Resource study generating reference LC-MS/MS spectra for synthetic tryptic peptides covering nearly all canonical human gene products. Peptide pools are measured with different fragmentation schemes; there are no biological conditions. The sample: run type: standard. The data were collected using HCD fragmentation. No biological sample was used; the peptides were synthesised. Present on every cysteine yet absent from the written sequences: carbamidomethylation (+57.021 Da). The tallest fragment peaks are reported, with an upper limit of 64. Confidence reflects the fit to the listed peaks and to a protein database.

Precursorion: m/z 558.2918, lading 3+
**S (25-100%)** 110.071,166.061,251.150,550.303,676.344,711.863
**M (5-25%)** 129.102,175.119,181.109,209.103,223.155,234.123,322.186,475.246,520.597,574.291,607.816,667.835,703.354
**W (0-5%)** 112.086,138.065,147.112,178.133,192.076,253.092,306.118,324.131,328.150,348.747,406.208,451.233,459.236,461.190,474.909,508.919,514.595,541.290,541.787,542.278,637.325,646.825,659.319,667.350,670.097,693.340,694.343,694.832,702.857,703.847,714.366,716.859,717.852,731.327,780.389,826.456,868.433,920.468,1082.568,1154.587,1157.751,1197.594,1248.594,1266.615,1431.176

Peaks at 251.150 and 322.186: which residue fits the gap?
The gap equals 71.036 and corresponds to alanine (A), which has a residue mass of 71.037.

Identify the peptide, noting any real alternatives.
IHAHDQQLRAQAER (0.99)

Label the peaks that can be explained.
  110.071 imm(H)
  112.086 imm(R-NH3)
  175.119 y1+
  181.109 int(HA-CO)
  209.103 int(HA)
  223.155 a2+
  251.150 b2+
  253.092 int(HD)
  322.186 b3+
  324.131 int(AHD)
  451.233 y11+++
  461.190 int(HAHD)
  474.909 y12+++
  475.246 y12+++ isotope
  520.597 y13+++
  541.290 b9-H2O++
  541.787 b9-NH3++
  550.303 y9++
  574.291 y5+
  607.816 y10++
  667.350 y11-H2O++
  667.835 y11-NH3++
  676.344 y11++
  702.857 y12-H2O++
  703.354 y12-NH3++
  711.863 y12++
  780.389 y13++
  826.456 y7-NH3+
  1197.594 y10-NH3+